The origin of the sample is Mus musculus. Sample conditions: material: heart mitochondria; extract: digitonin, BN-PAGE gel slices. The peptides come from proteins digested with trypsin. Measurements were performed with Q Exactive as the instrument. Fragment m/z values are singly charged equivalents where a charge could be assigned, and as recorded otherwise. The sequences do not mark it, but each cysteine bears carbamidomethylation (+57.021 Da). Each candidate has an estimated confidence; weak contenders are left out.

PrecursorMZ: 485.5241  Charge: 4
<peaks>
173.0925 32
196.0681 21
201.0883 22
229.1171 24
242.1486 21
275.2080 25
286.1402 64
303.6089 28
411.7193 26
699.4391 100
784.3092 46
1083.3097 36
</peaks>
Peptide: DGLLDVVEALQSPLVDKK, probability 60%
Neutral mass: 1938.067 Da
Peak identities: 275.2080 [y2] | 699.4391 [y6] | 286.1402 [b3] | 173.0925 [internal EA-CO] | 201.0883 [internal EA] | 229.1171 [internal LD] | 242.1486 [internal LQ]